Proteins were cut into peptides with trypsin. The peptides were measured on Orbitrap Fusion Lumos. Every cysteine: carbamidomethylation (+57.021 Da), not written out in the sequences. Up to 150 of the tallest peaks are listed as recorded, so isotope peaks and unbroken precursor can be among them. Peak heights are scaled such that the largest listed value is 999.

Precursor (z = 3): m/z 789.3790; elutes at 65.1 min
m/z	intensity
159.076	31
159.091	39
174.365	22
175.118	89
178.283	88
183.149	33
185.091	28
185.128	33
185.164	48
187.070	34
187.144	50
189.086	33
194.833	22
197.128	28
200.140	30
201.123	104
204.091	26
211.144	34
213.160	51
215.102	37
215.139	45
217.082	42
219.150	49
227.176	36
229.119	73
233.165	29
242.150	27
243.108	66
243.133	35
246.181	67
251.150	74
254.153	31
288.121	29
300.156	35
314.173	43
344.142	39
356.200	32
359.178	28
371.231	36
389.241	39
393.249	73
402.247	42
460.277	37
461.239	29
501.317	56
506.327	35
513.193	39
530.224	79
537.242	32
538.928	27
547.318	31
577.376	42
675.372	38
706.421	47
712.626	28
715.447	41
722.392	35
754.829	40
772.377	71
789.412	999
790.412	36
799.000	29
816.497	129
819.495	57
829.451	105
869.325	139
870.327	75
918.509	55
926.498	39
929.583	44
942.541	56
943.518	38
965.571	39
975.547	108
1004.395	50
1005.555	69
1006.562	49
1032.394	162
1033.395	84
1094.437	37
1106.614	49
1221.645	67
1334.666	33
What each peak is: 246.181 -> y2 +VK, 393.249 -> y3 +F, 197.128 -> y3(2+), 506.327 -> y4 +L, 577.376 -> y5 +A, 706.421 -> y6 +E, 819.495 -> y7 +L, 1005.555 -> y9 +GE, 1106.614 -> y10 +T, 1221.645 -> y11 +D, 251.150 -> b2 +LH, 869.325 -> b8, 1032.394 -> b9 +Y, 1004.395 -> a9, 288.121 -> int(TGE), 300.156 -> int(GEL), 314.173 -> int(LEA), 461.239 -> int(EALF), 870.327 -> b8+i, 1006.562 -> y9+i, 1033.395 -> b9+i
Peptide: LHDTN[Deamidated]GDN[Deamidated]YLDTGELEALFVK, 0.80; other, 0.20